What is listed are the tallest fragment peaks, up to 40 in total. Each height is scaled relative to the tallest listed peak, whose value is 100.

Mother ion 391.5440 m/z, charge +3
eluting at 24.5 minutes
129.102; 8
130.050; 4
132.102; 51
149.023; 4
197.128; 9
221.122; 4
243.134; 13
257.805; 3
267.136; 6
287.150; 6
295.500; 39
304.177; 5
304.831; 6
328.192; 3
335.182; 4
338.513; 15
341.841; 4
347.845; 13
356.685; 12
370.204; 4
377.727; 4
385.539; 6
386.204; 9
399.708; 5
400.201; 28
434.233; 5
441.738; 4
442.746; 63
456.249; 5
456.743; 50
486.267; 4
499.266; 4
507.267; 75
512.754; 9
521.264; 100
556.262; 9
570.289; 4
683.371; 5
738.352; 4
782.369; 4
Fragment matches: y1 (132.102); b2 (304.177); b3^2 (221.122); b4 (556.262); b5^2 (356.685); b6^2 (400.201); b7^2 (456.743); b8^2 (521.264); y2-18 (243.134); b2-17 (287.150); b6-17 (782.369); b8-17^2 (512.754); precursor-18^3 (385.539); int(RSLE) (486.267)
Candidate sequences:
  FRHDRSLEL - 0.99
PTMs: none
Theoretical neutral mass: 1171.6098 Da
Precursor mass error: +0.3 ppm
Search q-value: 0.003
Observed mass: 1171.610 Da
Order taken from the database: F1-R2

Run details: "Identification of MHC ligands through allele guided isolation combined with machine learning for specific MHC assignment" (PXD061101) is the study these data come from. The biological source of the sample is Homo sapiens. The experiment did not involve protease digestion of the sample. Instrument used: Q Exactive. Fragmentation used: HCD.